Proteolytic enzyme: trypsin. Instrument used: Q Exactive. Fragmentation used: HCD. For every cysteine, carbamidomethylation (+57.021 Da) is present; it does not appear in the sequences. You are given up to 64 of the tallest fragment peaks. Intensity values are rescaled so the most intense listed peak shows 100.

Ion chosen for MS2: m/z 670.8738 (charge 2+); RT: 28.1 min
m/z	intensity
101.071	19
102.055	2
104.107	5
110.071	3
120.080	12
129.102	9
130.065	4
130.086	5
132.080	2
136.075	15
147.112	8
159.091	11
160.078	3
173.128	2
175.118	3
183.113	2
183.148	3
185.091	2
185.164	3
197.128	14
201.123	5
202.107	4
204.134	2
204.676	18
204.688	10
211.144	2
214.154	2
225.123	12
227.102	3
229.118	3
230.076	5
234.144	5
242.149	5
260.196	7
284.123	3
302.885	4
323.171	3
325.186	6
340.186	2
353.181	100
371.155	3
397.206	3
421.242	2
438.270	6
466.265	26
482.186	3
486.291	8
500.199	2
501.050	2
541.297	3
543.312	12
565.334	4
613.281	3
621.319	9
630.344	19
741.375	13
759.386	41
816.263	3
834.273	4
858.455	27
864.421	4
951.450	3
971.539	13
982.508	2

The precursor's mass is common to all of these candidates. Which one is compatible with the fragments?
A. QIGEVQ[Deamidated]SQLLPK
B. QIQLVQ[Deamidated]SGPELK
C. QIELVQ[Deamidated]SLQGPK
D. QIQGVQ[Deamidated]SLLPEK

B = QIQLVQ[Deamidated]SGPELK.

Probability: 0.99
Fragment ions: y1 +K = 147.112; y2 +L = 260.196; y4 +PE = 486.291; y5 +G = 543.312; y6 +S = 630.344; y7 +Q[Deamidated] = 759.386; y8 +V = 858.455; y9 +L = 971.539; b2 +QI = 242.149; y1-H2O = 129.102; y1-NH3 = 130.086; y7-H2O = 741.375; y10-H2O 2+ = 541.297; b2-NH3 = 225.123; b3-NH3 = 353.181; b4-NH3 = 466.265; b5-NH3 = 565.334; a1 = 101.071; a2 = 214.154; internal-VQ[Deamidated]-CO = 201.123; internal-PE = 227.102; internal-VQ[Deamidated] = 229.118; internal-GPE = 284.123; internal-PEL = 340.186; internal-Q[Deamidated]SGP = 371.155; internal-GPEL = 397.206; Imm-E = 102.055